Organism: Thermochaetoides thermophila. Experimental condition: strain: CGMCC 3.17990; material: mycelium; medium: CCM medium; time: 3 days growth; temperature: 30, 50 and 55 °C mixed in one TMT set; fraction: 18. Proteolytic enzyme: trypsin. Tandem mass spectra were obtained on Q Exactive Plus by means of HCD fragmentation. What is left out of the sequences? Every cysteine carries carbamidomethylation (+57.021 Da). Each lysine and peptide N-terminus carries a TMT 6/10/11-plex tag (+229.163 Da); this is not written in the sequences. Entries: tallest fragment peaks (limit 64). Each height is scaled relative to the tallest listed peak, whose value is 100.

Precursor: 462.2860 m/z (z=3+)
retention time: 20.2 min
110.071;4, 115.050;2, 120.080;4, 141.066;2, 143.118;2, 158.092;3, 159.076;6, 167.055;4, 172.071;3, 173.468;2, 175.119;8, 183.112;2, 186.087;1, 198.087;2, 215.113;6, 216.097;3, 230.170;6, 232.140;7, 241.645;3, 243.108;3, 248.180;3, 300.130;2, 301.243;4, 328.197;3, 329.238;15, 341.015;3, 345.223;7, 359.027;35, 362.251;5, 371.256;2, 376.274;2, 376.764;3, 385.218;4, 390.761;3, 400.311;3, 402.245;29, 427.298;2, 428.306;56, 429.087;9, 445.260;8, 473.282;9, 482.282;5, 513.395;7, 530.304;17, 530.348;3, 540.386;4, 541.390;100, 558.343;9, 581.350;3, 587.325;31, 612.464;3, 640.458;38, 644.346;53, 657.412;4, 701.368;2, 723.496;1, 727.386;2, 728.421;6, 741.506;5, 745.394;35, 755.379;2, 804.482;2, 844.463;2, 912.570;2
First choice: VVIVTGGGAGIGR [99%]
Modified residues: only the fixed ones; Formula: C58[13C]4H110N17[15N]O17; Share of listed intensity explained: 77%; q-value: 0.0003; Species: Chaetomium thermophilum; Order taken from the database: none
Annotation: internal-GG = 115.050, internal-TG-H2O = 141.066, y1-NH3 = 158.092, internal-TG = 159.076, internal-GGG = 172.071, y1 = 175.119, internal-GGA = 186.087, internal-TGG-H2O = 198.087, y2-NH3 = 215.113, internal-TGG = 216.097, tag ion = 230.170, y2 = 232.140, internal-GGGA = 243.108, a1 = 301.243, y3-NH3 = 328.197, b1 = 329.238, y3 = 345.223, y4-NH3 = 385.218, a2 = 400.311, y4 = 402.245, b2 = 428.306, y5 = 473.282, a3 = 513.395, y6 = 530.304, b3 = 541.390, y7 = 587.325, a4 = 612.464, b4 = 640.458, y8 = 644.346, b5-H2O = 723.496, y9-H2O = 727.386, b5 = 741.506, y9 = 745.394, y10 = 844.463, b8 = 912.570